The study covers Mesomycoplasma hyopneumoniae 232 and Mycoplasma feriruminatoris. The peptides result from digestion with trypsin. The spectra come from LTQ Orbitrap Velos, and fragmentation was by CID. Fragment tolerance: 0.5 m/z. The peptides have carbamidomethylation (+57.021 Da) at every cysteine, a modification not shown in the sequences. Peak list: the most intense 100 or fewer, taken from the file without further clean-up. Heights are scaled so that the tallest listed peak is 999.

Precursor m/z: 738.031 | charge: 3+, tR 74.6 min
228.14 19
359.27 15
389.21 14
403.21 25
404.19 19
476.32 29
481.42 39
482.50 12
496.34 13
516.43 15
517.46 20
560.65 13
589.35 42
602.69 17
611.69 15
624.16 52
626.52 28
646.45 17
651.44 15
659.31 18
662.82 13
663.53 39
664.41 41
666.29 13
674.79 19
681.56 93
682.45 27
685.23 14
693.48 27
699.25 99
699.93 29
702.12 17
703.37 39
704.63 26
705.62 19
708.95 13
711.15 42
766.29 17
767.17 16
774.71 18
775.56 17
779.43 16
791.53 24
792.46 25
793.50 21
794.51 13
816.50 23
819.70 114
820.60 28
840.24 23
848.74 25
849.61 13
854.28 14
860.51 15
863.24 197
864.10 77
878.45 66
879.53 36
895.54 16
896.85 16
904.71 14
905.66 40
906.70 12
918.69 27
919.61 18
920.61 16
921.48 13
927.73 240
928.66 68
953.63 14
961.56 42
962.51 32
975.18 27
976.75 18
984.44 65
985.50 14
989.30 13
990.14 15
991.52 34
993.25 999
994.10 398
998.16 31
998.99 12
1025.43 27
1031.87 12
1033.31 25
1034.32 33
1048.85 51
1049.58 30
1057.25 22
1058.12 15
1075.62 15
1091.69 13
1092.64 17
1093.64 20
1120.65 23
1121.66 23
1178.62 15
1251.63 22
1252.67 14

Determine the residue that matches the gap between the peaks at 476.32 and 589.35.
With a residue mass of 113.08, leucine or isoleucine (L/I) matches the gap of 113.03.

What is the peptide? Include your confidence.
VQMESYLDREPQFLSGGQK, firm, 99%

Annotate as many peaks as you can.
476.32: y_5, 481.42: y_9++, 589.35: y_6, 626.52: b_10++, 681.56: y_12++, 699.25: y_18-H2O+++, 819.70: y_14++, 863.24: y_15++, 927.73: y_16++, 961.56: y_9, 962.51: y_9 isotope, 993.25: y_17++, 1057.25: y_18++, 1251.63: b_10, 1252.67: b_10 isotope